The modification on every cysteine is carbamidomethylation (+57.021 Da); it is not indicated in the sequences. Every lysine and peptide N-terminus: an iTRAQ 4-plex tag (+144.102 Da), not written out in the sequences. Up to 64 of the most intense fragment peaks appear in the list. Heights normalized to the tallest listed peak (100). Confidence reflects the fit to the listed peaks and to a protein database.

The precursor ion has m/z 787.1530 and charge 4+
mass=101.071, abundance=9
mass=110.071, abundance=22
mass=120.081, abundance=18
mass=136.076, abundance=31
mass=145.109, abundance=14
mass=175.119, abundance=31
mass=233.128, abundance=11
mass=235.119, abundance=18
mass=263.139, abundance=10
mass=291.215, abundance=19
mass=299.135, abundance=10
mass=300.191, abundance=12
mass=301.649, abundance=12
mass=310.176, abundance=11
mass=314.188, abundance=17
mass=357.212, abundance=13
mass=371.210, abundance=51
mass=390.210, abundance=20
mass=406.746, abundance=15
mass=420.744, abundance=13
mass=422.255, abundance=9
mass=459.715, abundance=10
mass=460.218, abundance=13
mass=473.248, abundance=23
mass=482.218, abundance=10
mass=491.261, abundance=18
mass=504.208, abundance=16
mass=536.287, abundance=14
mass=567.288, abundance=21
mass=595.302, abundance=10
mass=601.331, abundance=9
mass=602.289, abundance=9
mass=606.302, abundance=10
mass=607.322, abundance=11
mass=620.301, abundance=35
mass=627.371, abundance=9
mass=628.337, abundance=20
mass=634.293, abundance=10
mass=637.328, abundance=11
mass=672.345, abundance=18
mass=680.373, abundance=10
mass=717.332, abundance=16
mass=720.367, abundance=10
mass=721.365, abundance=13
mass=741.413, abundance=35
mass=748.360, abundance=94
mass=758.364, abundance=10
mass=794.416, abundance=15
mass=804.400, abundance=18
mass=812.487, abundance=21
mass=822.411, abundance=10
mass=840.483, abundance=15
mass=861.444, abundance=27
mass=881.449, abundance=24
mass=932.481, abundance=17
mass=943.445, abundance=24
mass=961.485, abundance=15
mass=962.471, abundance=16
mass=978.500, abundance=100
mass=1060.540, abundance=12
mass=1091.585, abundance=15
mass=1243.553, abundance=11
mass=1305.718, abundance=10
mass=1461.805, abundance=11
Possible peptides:
1. SSATEQLAQFPENHGVTILPSNLYQTR (prob. 0.99)
Elemental formula: C135[13C]3H217N38[15N]O45 | Monoisotopic mass: 3144.5962 Da | Error: -4.2 ppm | Explained intensity: 53% | Backbone bonds with an ion: 16 of 26 | Order taken from the database: S1-A3, F10-H14, G15-V16, T17-I18, Y24-T26
What each peak is:
mass=101.071, abundance=9, label=imm Q
mass=110.071, abundance=22, label=imm H
mass=120.081, abundance=18, label=imm F
mass=136.076, abundance=31, label=imm Y
mass=145.109, abundance=14, label=whole tag
mass=175.119, abundance=31, label=y1
mass=233.128, abundance=11, label=n/a
mass=235.119, abundance=18, label=n/a
mass=263.139, abundance=10, label=n/a
mass=291.215, abundance=19, label=n/a
mass=299.135, abundance=10, label=int. PSN
mass=300.191, abundance=12, label=n/a
mass=301.649, abundance=12, label=n/a
mass=310.176, abundance=11, label=n/a
mass=314.188, abundance=17, label=n/a
mass=357.212, abundance=13, label=n/a
mass=371.210, abundance=51, label=n/a
mass=390.210, abundance=20, label=b3
mass=406.746, abundance=15, label=n/a
mass=420.744, abundance=13, label=n/a
mass=422.255, abundance=9, label=n/a
mass=459.715, abundance=10, label=n/a
mass=460.218, abundance=13, label=n/a
mass=473.248, abundance=23, label=b4-H2O
mass=482.218, abundance=10, label=n/a
mass=491.261, abundance=18, label=b4
mass=504.208, abundance=16, label=n/a
mass=536.287, abundance=14, label=n/a
mass=567.288, abundance=21, label=y4
mass=595.302, abundance=10, label=n/a
mass=601.331, abundance=9, label=n/a
mass=602.289, abundance=9, label=b5-H2O
mass=606.302, abundance=10, label=n/a
mass=607.322, abundance=11, label=n/a
mass=620.301, abundance=35, label=b5
mass=627.371, abundance=9, label=n/a
mass=628.337, abundance=20, label=n/a
mass=634.293, abundance=10, label=int. PENHGV
mass=637.328, abundance=11, label=n/a
mass=672.345, abundance=18, label=n/a
mass=680.373, abundance=10, label=y5
mass=717.332, abundance=16, label=n/a
mass=720.367, abundance=10, label=a6
mass=721.365, abundance=13, label=n/a
mass=741.413, abundance=35, label=n/a
mass=748.360, abundance=94, label=b6
mass=758.364, abundance=10, label=n/a
mass=794.416, abundance=15, label=y6
mass=804.400, abundance=18, label=n/a
mass=812.487, abundance=21, label=n/a
mass=822.411, abundance=10, label=n/a
mass=840.483, abundance=15, label=n/a
mass=861.444, abundance=27, label=b7
mass=881.449, abundance=24, label=y7
mass=932.481, abundance=17, label=b8
mass=943.445, abundance=24, label=n/a
mass=961.485, abundance=15, label=n/a
mass=962.471, abundance=16, label=b17-H2O^2
mass=978.500, abundance=100, label=y8
mass=1060.540, abundance=12, label=b9
mass=1091.585, abundance=15, label=y9
mass=1243.553, abundance=11, label=n/a
mass=1305.718, abundance=10, label=y11
mass=1461.805, abundance=11, label=y13

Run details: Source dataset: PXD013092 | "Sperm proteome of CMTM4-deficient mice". Biological source: Mus musculus. Cleaved with trypsin. Mass spectrometer: Q Exactive.